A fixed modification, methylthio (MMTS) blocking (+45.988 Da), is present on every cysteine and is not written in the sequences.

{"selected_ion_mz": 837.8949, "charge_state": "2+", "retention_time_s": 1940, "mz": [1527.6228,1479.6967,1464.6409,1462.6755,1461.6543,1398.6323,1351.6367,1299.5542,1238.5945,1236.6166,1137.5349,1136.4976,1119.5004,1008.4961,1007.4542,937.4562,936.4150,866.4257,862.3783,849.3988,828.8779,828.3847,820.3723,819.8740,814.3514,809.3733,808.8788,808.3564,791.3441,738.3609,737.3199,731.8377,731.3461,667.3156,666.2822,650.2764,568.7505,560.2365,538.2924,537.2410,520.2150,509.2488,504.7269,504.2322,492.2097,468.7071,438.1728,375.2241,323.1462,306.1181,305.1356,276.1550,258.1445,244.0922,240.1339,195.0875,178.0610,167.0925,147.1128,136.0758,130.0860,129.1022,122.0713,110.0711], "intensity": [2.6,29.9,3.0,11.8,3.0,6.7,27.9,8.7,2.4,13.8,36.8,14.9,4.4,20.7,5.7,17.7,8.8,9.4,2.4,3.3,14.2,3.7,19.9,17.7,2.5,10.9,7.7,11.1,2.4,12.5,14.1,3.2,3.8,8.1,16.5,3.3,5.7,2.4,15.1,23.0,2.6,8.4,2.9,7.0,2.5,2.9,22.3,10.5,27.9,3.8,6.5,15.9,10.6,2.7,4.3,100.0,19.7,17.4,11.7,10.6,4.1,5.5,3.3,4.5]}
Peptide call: GHQDVEAAQAEYVEK at M+1
Certainty: 0.90
Molecular formula: C71H108N20O27
Cleavages seen: 14 of 14
Neutral mass: 1673.775 Da (M+1 peak)
Order taken from the database: none
Peak identities: {"147.1128": "y1+", "276.1550": "y2+", "375.2241": "y3+", "538.2924": "y4+", "738.3609": "y6+", "866.4257": "y7+", "937.4562": "y8+", "1008.4961": "y9+", "1137.5349": "y10+", "1236.6166": "y11+", "1351.6367": "y12+", "1479.6967": "y13+", "808.8788": "y14++", "195.0875": "b2+", "323.1462": "b3+", "438.1728": "b4+", "537.2410": "b5+", "666.2822": "b6+", "737.3199": "b7+", "808.3564": "b8+", "936.4150": "b9+", "468.7071": "b9++", "1007.4542": "b10+", "504.2322": "b10++", "1136.4976": "b11+", "568.7505": "b11++", "1299.5542": "b12+", "650.2764": "b12++", "1398.6323": "b13+", "129.1022": "y1-H2O+", "130.0860": "y1-NH3+", "258.1445": "y2-H2O+", "849.3988": "y7-NH3+", "667.3156": "y12-H2O++", "1462.6755": "y13-NH3+", "731.3461": "y13-H2O++", "731.8377": "y13-NH3++", "305.1356": "b3-H2O+", "306.1181": "b3-NH3+", "520.2150": "b5-NH3+", "560.2365": "b11-NH3++", "167.0925": "a2+", "509.2488": "a5+", "828.3847": "p-H2O++", "828.8779": "p-NH3++", "244.0922": "QD internal", "492.2097": "QAEY internal", "110.0711": "immonium H", "136.0758": "immonium Y", "809.3733": "y14++ isotope"}

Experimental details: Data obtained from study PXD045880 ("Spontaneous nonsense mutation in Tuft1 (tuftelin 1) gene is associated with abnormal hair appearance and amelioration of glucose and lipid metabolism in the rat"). Species of origin: Rattus norvegicus. The study asks how a spontaneous nonsense mutation in the Tuft1 gene, found in the BXH6 recombinant inbred rat strain, affects glucose and lipid metabolism. Liver proteomes of four wild-type and four Tuft1 mutant BXH6 rats were compared by label-free DDA proteomics. Conditions of this sample: strain: BXH6 recombinant inbred; material: liver; genotype: Tuft1 nonsense mutant. The protease used was trypsin. Data were collected with HCD fragmentation on Orbitrap Exploris 480.